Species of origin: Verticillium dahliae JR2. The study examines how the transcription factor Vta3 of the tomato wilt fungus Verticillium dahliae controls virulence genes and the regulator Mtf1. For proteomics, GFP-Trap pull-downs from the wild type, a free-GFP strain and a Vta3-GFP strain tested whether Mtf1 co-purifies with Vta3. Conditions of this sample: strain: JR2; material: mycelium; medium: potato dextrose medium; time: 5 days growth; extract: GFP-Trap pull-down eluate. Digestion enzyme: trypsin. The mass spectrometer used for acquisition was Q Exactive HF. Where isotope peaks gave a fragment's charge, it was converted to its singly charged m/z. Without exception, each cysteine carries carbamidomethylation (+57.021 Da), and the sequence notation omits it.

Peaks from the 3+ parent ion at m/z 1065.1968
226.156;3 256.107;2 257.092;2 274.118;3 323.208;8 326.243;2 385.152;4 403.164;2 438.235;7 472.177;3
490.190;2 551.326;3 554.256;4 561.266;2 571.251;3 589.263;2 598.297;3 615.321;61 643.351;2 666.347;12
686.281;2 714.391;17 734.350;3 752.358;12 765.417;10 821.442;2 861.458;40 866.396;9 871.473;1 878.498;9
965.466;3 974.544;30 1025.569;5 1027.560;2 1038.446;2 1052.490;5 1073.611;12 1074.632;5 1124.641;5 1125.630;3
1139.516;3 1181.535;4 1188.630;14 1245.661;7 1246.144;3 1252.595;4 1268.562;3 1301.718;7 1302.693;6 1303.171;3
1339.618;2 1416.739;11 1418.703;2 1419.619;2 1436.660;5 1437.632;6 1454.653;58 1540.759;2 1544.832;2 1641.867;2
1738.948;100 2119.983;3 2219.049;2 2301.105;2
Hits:
1) WSESVNPTHTLSDPPKDLDVLFVPGGAGTR selected as M+1 | high
PTMs: none
Theoretical neutral mass: 3191.5887 Da
Share of listed intensity explained: 81%
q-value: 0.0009
Observed mass: 3192.569 Da (M+1 peak)
Peak assignments: 226.156 int(PK) | 256.107 b2-H2O | 274.118 b2 | 323.208 int(PPK) | 385.152 b3-H2O | 403.164 b3 | 438.235 int(DPPK) | 472.177 b4-H2O | 490.190 b4 | 561.266 a5 | 571.251 b5-H2O | 589.263 b5 | 598.297 y7-NH3 | 615.321 y7 | 666.347 int(PPKDLD) | 686.281 b6-NH3 | 714.391 y8 | 821.442 y16^2 | 861.458 y9 | 974.544 y10 | 1027.560 y20^2 | 1038.446 b9 | 1073.611 y11 | 1139.516 b10 | 1188.630 y12 | 1245.661 y24^2 | 1252.595 b11 | 1301.718 y13 | 1302.693 y25^2 | 1339.618 b12 | 1416.739 y14 | 1436.660 b13-H2O | 1437.632 b13-NH3 | 1454.653 b13 | 1544.832 y15 | 1641.867 y16 | 1738.948 y17 | 2119.983 b19 | 2219.049 b20